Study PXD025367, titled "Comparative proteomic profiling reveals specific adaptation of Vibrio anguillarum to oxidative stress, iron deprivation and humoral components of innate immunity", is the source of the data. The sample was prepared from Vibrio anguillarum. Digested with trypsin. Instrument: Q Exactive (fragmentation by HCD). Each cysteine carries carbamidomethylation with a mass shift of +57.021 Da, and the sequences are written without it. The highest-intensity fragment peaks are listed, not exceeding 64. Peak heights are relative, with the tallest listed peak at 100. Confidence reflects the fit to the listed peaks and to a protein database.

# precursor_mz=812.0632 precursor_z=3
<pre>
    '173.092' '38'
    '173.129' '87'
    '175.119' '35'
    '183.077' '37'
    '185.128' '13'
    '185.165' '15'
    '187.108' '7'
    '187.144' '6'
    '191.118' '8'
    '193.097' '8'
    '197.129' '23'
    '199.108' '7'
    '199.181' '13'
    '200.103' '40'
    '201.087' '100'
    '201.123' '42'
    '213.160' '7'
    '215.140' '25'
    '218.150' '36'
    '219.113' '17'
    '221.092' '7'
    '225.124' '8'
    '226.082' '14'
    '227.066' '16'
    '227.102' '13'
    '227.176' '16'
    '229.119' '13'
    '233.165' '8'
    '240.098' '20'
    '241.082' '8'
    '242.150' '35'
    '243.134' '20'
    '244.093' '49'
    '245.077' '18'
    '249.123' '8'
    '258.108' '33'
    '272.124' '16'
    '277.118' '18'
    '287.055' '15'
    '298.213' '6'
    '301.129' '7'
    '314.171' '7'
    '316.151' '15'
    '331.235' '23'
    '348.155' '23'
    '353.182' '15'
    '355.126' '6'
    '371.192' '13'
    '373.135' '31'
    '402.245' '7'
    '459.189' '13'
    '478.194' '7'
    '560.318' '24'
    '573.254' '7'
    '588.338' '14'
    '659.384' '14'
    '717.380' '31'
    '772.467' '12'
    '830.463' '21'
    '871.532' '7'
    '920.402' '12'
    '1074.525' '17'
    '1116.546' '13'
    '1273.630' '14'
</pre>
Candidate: SLDQEFAELQAQDEIEQELAK
Conf.: almost certain, 99%
Modifications: none
Elemental formula: C104H164N26O41
Intensity explained: 33%
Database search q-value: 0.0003
Protein match: Phage shock protein PspA (pspA, A0AAW4AK74)
Protein positions: 193-213
Residues the ladder does not order: S1-L2, Q4-E5, F6-E8, L9-Q10, A11-Q12, D13-E14, Q17-E18, A20-K21
Fragment annotation:
173.13: a2
201.12: b2
218.15: y2
314.17: int AEL
316.15: b3
331.24: y3
348.16: int EFA
353.18: int ELQ-H2O
355.13: int DQE-H2O
371.19: int ELQ
373.14: int DQE
573.25: b5
588.34: y5
717.38: y6
830.46: y7
920.40: b8
1074.53: y9
1273.63: y11